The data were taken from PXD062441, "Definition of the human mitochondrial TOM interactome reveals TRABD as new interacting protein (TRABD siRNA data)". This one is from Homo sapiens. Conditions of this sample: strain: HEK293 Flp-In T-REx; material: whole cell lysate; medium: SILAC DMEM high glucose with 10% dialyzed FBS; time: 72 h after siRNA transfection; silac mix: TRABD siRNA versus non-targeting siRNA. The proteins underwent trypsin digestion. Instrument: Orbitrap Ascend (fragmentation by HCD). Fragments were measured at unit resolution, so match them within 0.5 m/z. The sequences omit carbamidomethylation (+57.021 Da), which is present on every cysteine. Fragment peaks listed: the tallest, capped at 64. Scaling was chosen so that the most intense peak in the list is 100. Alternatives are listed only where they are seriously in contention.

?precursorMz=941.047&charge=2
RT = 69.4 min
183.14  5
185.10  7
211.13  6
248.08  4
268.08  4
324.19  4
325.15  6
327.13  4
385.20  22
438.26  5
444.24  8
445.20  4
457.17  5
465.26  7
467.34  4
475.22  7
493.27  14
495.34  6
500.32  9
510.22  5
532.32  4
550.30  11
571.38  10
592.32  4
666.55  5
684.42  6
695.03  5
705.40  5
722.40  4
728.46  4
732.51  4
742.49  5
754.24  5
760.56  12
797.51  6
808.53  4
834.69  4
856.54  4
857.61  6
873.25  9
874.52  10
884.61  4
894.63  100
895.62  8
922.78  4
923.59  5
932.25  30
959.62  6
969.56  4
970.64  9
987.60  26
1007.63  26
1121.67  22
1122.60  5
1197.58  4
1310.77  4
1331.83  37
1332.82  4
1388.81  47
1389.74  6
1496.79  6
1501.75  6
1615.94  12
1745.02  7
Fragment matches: 185.10 -> y1 +R(+10.01), 385.20 -> y3 +VT, 500.32 -> y4 +D, 571.38 -> y5 +A, 684.42 -> y6 +L, 797.51 -> y7 +L, 894.63 -> y8 +P, 1007.63 -> y9 +I, 1121.67 -> y10 +N, 1331.83 -> y12 +PL, 1388.81 -> y13 +G, 695.03 -> y13(2+), 1615.94 -> y16 +GGL, 808.53 -> y16(2+), 1745.02 -> y17 +E, 873.25 -> y17(2+), 493.27 -> b5, 550.30 -> b6 +G, 760.56 -> b8 +PL, 874.52 -> b9 +N, 987.60 -> b10 +I, 1310.77 -> b13 +PLL, 1496.79 -> b15 +AD, 495.34 -> y9-H2O(2+), 248.08 -> b2-H2O, 475.22 -> b5-H2O, 532.32 -> b6-H2O, 742.49 -> b8-H2O, 856.54 -> b9-H2O, 857.61 -> b9-NH3, 969.56 -> b10-H2O, 970.64 -> b10-NH3, 465.26 -> a5, 732.51 -> a8, 959.62 -> a10, 932.25 -> precursor-H2O(2+), 895.62 -> y8 isotope, 1122.60 -> y10 isotope, 1332.82 -> y12 isotope, 1389.74 -> y13 isotope
Plausible peptides:
#1 K(+8.01)EGGLGPLNIPLLADVTR(+10.01) [99%]
Mods: a heavy SILAC label on K1 and a heavy SILAC label on R18 | Matched intensity: 83% | From protein: Peroxiredoxin-2 (PRDX2, P32119) | Measured neutral mass: 1880.079 Da